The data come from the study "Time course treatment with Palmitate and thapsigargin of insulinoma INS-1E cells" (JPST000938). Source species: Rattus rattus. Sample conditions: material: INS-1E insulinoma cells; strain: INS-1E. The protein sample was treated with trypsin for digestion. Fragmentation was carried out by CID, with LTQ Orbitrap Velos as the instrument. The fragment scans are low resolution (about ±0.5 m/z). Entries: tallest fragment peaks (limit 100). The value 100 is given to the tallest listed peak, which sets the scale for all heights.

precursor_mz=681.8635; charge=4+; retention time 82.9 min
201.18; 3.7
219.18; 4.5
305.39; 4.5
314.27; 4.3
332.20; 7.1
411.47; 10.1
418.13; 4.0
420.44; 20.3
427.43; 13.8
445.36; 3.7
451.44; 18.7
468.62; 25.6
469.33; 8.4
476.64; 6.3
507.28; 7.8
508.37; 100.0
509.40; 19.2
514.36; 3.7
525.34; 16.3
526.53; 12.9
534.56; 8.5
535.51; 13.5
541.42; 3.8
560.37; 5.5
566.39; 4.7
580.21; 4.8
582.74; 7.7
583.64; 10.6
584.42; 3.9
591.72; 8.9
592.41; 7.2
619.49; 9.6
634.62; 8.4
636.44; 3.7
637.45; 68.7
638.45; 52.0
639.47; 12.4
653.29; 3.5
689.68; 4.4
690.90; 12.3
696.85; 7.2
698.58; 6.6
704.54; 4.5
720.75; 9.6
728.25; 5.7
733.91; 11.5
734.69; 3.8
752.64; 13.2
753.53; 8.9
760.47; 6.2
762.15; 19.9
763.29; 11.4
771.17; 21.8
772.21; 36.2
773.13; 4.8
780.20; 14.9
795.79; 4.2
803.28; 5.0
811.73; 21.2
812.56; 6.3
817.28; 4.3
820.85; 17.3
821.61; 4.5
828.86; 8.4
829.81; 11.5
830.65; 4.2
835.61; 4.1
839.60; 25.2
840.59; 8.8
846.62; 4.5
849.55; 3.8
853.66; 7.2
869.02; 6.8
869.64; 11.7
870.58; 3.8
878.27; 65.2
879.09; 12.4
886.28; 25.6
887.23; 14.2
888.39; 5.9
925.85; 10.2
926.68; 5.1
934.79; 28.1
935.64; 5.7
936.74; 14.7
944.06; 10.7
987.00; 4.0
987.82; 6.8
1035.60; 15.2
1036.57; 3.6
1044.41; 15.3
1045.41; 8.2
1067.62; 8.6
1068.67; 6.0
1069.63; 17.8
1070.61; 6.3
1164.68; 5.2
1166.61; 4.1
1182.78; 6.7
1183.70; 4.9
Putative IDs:
  [+304.2054]-YGINTTDIFQTVDLW[+15.9949]EGK[+304.2054] (0.75)
Observed mass: 2723.425 Da
Assignments: 508.37 y2 | 637.45 y3 | 878.27 b13-H2O++ | 772.21 y10++ | 886.28 y12++ | 839.60 y4 | 771.17 b11-H2O++ | 420.44 y4++ | 509.40 y2 isotope | 451.44 y1 | 1069.63 b7 | 525.34 b2 | 1044.41 y15++ or b15++ | 780.20 b11++ | 936.74 y13++ | 829.81 b12++ | 840.59 y4 isotope | 1067.62 y6 | 534.56 y6++ | 828.86 y11++ | 634.62 y8++ | 853.66 b5 | 1182.78 b8 | 698.58 y9++ | 1070.61 b7 isotope | 1068.67 y6 isotope | 1164.68 b8-H2O | 1183.70 b8 isotope | 835.61 b5-H2O | 1166.61 y7 | 987.00 y14++